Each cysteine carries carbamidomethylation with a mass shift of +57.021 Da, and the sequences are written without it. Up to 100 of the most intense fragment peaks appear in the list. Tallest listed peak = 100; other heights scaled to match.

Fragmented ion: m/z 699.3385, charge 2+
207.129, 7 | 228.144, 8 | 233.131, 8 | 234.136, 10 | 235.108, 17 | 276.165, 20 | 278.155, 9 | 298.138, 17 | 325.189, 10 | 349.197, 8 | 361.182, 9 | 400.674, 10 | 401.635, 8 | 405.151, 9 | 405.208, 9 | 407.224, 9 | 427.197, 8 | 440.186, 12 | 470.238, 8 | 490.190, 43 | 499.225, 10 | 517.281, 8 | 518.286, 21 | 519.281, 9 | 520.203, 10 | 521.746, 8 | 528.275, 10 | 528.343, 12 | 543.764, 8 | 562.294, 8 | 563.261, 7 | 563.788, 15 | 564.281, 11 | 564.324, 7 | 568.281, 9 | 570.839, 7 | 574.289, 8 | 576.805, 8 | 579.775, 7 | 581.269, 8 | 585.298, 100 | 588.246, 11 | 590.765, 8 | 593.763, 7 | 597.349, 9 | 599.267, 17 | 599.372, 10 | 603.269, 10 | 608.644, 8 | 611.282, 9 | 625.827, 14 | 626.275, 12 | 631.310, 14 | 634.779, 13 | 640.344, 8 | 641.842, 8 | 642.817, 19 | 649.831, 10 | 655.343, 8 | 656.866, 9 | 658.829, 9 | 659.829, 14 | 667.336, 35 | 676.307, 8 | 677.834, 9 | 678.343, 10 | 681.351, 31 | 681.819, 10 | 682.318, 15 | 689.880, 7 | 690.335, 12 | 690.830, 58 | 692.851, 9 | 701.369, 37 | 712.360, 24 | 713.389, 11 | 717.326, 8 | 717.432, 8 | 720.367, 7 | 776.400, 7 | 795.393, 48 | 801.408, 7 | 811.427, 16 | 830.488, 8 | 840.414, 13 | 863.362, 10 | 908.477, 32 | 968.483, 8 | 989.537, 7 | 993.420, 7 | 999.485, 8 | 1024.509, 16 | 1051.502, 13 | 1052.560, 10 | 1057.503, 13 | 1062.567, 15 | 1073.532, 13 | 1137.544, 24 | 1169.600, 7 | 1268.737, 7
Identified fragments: 276.165 = y2 +TR | 405.208 = y3 +E | 518.286 = y4 +L | 681.351 = y5 +Y | 795.393 = y6 +N | 908.477 = y7 +L | 1137.544 = y9 +ND | 625.827 = y10++ +L | 490.190 = b4 | 603.269 = b5 +L | 717.326 = b6 +N | 863.362 = b7-NH3 | 233.131 = a2 | 667.336 = precursor-CH4SO++ | 690.335 = precursor-H2O++ | 690.830 = precursor-NH3++
Best match: M[Oxidation]LNDLNYLETR
Conf.: 99%
Mods: oxidation on M1
Theoretical neutral mass: 1396.6657 Da
Precursor mass error: -2.3 ppm
Share of listed intensity explained: 28%
Bond coverage: 8 of 10
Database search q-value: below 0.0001
Precursor neutral mass: 1396.662 Da

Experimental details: Sample origin: Flavobacterium sp. F52. Experimental condition: material: whole cells; medium: minimal A medium with glucose. Enzyme: trypsin. What were the spectra measured on? Orbitrap Fusion.